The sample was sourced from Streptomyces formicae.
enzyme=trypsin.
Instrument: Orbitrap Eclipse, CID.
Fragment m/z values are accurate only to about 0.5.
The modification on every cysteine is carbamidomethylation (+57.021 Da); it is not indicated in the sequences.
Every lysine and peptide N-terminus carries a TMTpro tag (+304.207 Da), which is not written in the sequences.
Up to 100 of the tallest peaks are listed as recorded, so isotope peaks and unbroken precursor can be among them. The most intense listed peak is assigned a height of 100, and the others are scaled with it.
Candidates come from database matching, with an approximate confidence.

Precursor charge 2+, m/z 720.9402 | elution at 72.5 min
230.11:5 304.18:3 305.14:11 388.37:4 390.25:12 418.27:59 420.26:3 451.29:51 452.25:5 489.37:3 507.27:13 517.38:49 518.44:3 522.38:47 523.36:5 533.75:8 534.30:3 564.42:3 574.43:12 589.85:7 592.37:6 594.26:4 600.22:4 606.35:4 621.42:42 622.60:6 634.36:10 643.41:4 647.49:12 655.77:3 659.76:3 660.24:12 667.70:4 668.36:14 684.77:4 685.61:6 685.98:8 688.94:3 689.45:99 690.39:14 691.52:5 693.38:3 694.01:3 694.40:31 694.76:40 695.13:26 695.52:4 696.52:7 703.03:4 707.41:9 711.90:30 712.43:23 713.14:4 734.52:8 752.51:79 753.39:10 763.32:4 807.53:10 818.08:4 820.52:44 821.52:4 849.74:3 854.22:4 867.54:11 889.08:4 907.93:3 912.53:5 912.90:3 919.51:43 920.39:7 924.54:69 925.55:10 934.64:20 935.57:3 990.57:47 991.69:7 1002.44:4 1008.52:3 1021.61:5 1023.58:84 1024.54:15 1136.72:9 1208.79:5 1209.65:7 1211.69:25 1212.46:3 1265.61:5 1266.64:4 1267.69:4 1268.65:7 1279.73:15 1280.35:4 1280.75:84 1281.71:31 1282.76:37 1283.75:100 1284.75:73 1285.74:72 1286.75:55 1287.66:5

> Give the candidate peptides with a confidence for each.
LVGDMVAK
Reliability: confident, 99%

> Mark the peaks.
451.29  y1 +K
522.38  y2 +A
621.42  y3 +V
752.51  y4 +M
867.54  y5 +D
924.54  y6 +G
1023.58  y7 +V
418.27  b1 +L
517.38  b2 +V
574.43  b3 +G
689.45  b4 +D
820.52  b5 +M
919.51  b6 +V
990.57  b7 +A
390.25  a1
489.37  a2
711.90  precursor-H2O++
452.25  y1 M+1
518.44  b2 M+1
523.36  y2 M+1
622.60  y3 M+1
690.39  b4 M+1
753.39  y4 M+1
821.52  b5 M+1
920.39  b6 M+1
925.55  y6 M+1
991.69  b7 M+1
1024.54  y7 M+1